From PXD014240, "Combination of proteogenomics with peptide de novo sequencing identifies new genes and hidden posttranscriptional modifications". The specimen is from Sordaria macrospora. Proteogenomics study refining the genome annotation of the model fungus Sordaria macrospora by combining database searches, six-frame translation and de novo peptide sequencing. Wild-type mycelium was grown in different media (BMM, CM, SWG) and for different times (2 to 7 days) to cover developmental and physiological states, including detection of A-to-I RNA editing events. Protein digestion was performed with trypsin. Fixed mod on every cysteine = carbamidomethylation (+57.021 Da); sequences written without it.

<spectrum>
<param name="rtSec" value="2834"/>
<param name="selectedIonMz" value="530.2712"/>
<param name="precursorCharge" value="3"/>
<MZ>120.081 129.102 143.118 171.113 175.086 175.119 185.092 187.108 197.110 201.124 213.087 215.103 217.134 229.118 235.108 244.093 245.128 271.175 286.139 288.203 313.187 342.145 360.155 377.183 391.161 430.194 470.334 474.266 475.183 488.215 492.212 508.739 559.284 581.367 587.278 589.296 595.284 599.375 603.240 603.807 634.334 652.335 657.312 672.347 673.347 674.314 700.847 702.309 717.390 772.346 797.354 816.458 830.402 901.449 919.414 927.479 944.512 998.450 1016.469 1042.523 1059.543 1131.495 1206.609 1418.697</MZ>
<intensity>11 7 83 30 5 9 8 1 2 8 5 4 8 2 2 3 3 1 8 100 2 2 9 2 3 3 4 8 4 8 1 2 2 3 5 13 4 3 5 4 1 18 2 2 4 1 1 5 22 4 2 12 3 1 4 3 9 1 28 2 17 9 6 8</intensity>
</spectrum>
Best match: AVDPFDQVKDADIR
Chance of being right: 99%
Monoisotopic mass: 1587.7893 Da
Cleavages seen: 11 of 13
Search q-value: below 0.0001
From protein: Vacuolar protein sorting-associated protein 1 (SMACR_04485, A0A8S8ZX08)
Protein's organism: Sordaria macrospora
Stretches of unproven order: A1-V2, A11-D12
Annotated peaks:
| m/z | ion |
|---|---|
| 288.203 | y2 |
| 143.118 | a2 |
| 171.113 | b2 |
| 717.390 | y6 |
| 652.335 | y11^2 |
| 1059.543 | y9 |
| 589.296 | y5 |
| 816.458 | y7 |
| 120.081 | imm F |
| 944.512 | y8 |
| 360.155 | int(DPF) |
| 175.119 | y1 |
| 488.215 | int(PFDQ) |
| 286.139 | b3 |
| 474.266 | y4 |
| 1418.697 | y12 |
| 217.134 | int(PF-CO) |
| 201.124 | int(DI-CO) |
| 185.092 | int(DP-CO) |
| 1206.609 | y10 |
| 213.087 | int(DP) |
| 587.278 | int(PFDQV) |
| 215.103 | int(VD) |
| 603.807 | y10^2 |
| 475.183 | int(DPFD) |
| 244.093 | int(DQ) |
| 245.128 | int(PF) |
| 430.194 | int(KDAD) |
| 391.161 | int(FDQ) |
| 229.118 | int(DI) |
| 1042.523 | y9-NH3 |
| 271.175 | y2-NH3 |
| 187.108 | int(VD-CO) |
| 700.847 | y12-H2O^2 |